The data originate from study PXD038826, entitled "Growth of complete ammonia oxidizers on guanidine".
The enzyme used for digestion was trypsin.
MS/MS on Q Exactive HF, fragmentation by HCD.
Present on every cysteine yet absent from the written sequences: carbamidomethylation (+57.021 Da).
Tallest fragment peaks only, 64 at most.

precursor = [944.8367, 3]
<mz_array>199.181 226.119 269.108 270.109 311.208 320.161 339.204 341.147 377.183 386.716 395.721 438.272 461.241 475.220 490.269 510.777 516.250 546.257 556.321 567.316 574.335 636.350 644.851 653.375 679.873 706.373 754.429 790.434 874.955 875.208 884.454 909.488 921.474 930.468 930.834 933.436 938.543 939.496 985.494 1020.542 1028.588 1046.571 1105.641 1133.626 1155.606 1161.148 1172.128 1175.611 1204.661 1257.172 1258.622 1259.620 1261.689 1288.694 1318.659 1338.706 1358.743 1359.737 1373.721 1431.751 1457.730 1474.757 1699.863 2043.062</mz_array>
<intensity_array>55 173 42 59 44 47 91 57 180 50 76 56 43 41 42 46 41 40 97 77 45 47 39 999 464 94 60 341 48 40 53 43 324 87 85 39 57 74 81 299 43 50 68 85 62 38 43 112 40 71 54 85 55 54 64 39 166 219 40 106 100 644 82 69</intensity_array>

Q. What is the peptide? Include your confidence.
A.
#1 [Carbamyl]-LYGLTAERVELADPGAIVMHPGPINR [0.85]

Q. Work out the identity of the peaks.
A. 653.38: y(6) | 1474.76: b(13) | 679.87: y(13) 2+ | 790.43: y(7) | 921.47: y(8) | 1020.54: y(9) | 1359.74: b(12) | 377.18: b(3) | 226.12: PGA internal | 1358.74: y(13) | 1175.61: b(10) | 1457.73: b(13)-NH3 | 556.32: y(5) | 339.20: PGAI internal | 930.47: b(8)-NH3 | 1133.63: y(10) | 1699.86: b(16) | 567.32: y(10) 2+ | 395.72: y(7) 2+ | 1257.17: y(24) 2+ | 2043.06: b(19) | 270.11: DPG internal | 341.15: ADPG internal | 438.27: PGAIV internal | 1261.69: y(12) | 1288.69: b(11) | 1046.57: b(9) | 636.35: y(6)-NH3 | 320.16: b(2) | 510.78: y(9) 2+ | 1172.13: y(22) 2+ | 461.24: y(8) 2+ | 490.27: b(4) | 269.11: MH internal | 1204.66: y(11) | 1338.71: y(25) 2+ | 644.85: b(11) 2+